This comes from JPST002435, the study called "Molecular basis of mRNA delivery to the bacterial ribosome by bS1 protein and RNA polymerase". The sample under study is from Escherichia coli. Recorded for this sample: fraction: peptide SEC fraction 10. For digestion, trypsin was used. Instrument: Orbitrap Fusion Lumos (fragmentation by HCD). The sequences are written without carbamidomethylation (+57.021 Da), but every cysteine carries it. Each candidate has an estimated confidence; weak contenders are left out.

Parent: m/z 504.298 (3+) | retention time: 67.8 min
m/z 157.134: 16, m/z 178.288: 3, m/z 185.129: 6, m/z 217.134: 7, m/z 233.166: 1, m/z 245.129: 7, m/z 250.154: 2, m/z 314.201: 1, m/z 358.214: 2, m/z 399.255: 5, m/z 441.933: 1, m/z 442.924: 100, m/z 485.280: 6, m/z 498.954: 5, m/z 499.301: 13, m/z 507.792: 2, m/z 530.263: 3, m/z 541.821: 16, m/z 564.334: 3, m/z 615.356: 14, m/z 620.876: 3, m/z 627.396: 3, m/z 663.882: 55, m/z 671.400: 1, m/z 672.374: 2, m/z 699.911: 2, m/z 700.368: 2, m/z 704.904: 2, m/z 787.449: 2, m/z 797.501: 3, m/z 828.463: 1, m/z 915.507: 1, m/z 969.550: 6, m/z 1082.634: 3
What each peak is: 499.301: y4 | 250.154: y4^2 | 627.396: y5 +K | 314.201: y5^2 | 797.501: y7 +GL | 399.255: y7^2 | 969.550: y9 +GD | 485.280: y9^2 | 1082.634: y10 +I | 541.821: y10^2 | 615.356: y11^2 +F | 663.882: y12^2 +P | 442.924: y12^3 | 185.129: b2 +AL | 157.134: a2 | 217.134: internal-PF-CO | 245.129: internal-PF | 358.214: internal-LPF | 530.263: internal-PFIGD
Proposed peptide: ALPFIGDGLKPVQR 0.99
Molecular formula: C70H115N19O18 | Cleavages seen: 7 of 13 | Source protein: DNA topoisomerase 4 subunit A (parC, P0AFI3) | Location: 30-43 | Taxon: Escherichia coli | Precursor neutral mass: 1509.872 Da